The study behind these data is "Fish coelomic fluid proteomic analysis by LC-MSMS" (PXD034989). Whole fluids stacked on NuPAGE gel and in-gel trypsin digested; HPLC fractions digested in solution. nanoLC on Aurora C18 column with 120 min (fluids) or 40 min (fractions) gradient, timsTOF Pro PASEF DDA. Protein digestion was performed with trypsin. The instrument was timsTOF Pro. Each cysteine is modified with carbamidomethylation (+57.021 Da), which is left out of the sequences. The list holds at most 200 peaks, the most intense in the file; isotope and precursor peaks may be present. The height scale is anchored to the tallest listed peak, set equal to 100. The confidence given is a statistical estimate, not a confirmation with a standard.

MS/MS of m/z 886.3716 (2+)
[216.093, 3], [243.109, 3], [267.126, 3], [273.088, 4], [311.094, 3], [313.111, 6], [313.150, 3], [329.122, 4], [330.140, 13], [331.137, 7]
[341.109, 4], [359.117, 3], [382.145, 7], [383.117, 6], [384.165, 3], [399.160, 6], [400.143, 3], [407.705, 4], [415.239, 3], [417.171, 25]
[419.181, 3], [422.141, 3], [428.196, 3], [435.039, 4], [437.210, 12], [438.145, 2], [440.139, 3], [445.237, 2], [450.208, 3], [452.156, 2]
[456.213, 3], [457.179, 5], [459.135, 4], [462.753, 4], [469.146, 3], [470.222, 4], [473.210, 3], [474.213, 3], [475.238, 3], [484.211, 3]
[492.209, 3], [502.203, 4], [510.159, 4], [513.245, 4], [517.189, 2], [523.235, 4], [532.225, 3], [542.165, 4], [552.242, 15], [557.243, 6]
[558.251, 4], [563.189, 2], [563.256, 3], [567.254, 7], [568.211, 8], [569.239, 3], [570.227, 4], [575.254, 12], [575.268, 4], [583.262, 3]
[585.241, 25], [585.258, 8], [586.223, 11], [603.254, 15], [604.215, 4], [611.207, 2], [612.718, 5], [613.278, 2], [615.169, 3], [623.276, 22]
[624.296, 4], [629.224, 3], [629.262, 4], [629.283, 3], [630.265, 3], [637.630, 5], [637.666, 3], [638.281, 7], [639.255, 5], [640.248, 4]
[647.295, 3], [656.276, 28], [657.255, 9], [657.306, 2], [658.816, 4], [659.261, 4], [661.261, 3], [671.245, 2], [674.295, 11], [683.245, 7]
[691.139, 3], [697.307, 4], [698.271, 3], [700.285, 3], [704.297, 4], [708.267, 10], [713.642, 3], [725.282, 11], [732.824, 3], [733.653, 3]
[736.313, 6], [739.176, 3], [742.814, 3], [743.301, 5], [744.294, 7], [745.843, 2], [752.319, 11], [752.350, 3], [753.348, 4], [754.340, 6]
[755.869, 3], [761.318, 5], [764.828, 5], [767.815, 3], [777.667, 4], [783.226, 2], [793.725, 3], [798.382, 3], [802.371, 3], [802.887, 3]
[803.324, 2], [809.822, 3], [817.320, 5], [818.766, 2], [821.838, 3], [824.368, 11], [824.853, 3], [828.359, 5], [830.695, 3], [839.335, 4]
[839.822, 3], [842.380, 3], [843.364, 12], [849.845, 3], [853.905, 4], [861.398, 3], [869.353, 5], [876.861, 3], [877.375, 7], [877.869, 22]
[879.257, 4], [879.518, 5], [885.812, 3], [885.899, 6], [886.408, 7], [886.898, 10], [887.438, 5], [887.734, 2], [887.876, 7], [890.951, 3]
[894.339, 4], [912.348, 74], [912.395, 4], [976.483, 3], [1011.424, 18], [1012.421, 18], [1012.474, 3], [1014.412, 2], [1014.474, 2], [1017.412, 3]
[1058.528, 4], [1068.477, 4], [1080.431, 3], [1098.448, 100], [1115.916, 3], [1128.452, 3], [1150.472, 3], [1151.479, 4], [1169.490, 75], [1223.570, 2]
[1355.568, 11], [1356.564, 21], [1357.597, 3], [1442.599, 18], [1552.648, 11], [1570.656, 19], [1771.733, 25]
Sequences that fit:
1. SNQSWASVCEADFDR (0.99)
Mods: only the fixed ones | Mass error: +1.1 ppm | Explained intensity: 53% | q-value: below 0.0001
Fragment annotation: 437.21 = y3 | 552.24 = y4 | 623.28 = y5 | 752.32 = y6 | 912.35 = y7 | 1011.42 = y8 | 1098.45 = y9 | 1169.49 = y10 | 585.24 = y10²⁺ | 1355.57 = y11 | 1442.60 = y12 | 1570.66 = y13 | 330.14 = b3 | 417.17 = b4 | 603.25 = b5 | 674.30 = b6 | 761.32 = b7 | 894.34 = y7-H2O | 1080.43 = y9-H2O | 1151.48 = y10-H2O | 1552.65 = y13-H2O | 313.11 = b3-NH3 | 399.16 = b4-H2O | 400.14 = b4-NH3 | 586.22 = b5-NH3 | 656.28 = b6-H2O | 657.26 = b6-NH3 | 743.30 = b7-H2O | 744.29 = b7-NH3 | 842.38 = b8-H2O | 843.36 = b8-NH3 | 575.25 = a5 | 877.38 = prec-H2O²⁺ | 1771.73 = prec | 243.11 = int(NQ) | 473.21 = int(QSWA) | 1012.42 = y8 isotope